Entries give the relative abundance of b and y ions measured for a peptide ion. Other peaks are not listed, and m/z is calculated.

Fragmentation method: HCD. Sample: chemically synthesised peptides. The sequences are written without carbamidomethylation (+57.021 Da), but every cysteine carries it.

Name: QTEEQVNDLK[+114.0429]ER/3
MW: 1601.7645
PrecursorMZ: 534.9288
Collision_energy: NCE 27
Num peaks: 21
175.119 15 y1+
230.114 10 b2+
273.653 10 y3++
304.162 39 y2+
330.195 21 y4++
387.709 16 y5++
444.730 35 y6++
488.199 14 b4+
494.265 20 y7++
546.299 100 y3+
558.294 10 y8++
616.257 34 b5+
622.815 8 y9++
659.383 47 y4+
687.336 12 y10++
715.326 9 b6+
737.860 6 y11++
774.410 59 y5+
888.453 82 y6+
944.396 11 b8+
987.522 15 y7+

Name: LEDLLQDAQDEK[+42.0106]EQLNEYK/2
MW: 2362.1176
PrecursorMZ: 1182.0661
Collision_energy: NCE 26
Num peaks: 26
147.113 6 y1+
243.134 10 b2+
310.176 51 y2+
358.161 100 b3+
439.219 30 y3+
471.245 92 b4+
553.262 82 y4+
584.329 56 b5+
666.346 52 y5+
712.388 32 b6+
794.404 55 y6+
827.415 36 b7+
890.405 8 y14++
898.452 23 b8+
923.447 60 y7+
946.947 20 y15++
1026.510 26 b9+
1093.552 46 y8+
1141.537 19 b10+
1222.595 42 y9+
1337.622 87 y10+
1465.681 46 y11+
1536.718 71 y12+
1651.745 100 y13+
1779.803 38 y14+
1892.887 7 y15+

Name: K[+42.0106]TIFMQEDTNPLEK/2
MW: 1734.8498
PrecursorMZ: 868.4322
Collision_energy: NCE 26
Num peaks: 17
147.113 8 y1+
272.160 51 b2+
276.155 7 y2+
385.245 48 b3+
486.292 47 y4+
532.313 22 b4+
600.335 5 y5+
663.353 14 b5+
701.383 21 y6+
791.412 5 b6+
816.410 30 y7+
945.452 41 y8+
1073.511 71 y9+
1204.551 91 y10+
1351.620 100 y11+
1464.704 50 y12+
1565.752 14 y13+

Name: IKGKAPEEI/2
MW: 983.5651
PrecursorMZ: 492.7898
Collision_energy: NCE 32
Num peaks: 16
132.102 24 y1+
242.186 12 b2+
261.145 5 y2+
298.200 2 b6++
362.721 6 b7++
427.243 31 b8++
427.303 2 b4+
436.248 59 y8++
487.240 58 y4+
498.340 12 b5+
558.277 20 y5+
686.372 4 y6+
724.435 12 b7+
743.393 100 y7+
853.478 23 b8+
871.488 27 y8+